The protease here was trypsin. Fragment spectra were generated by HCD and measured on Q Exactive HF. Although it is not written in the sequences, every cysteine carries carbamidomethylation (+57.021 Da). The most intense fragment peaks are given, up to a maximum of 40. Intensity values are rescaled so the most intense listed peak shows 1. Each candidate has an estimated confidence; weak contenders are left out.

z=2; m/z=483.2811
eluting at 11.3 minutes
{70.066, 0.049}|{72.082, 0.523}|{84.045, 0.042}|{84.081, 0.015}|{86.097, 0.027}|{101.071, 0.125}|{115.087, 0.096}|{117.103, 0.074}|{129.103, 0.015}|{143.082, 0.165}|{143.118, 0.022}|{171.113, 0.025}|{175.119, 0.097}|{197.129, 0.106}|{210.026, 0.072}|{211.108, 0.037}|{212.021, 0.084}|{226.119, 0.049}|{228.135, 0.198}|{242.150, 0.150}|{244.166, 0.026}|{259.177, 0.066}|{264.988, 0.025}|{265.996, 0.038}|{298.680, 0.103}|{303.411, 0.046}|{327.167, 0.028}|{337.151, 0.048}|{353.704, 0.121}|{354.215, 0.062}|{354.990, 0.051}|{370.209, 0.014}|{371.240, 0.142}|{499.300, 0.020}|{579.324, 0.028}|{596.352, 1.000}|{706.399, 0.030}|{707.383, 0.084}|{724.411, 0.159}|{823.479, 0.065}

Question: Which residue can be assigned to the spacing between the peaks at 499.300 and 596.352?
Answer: The gap amounts to 97.052; the matching residue is proline (P) at residue mass 97.053.

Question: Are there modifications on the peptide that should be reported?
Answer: None.

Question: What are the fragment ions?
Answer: 175.119 y1 +R; 371.240 y3 +PV; 499.300 y4 +Q; 596.352 y5 +P; 298.680 y5++; 724.411 y6 +Q; 823.479 y7 +V; 143.082 b2 +AA; 242.150 b3 +V; 370.209 b4 +Q; 354.215 y3-NH3; 579.324 y5-NH3; 707.383 y6-NH3; 115.087 a2; 143.118 int AV-CO; 171.113 int AV; 197.129 int PV; 226.119 int QP; 228.135 int VQ; 70.066 imm(P); 72.082 imm(V); 84.045 imm(Q-NH3); 101.071 imm(Q)

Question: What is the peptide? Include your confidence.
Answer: AAVQPQPVR, near certain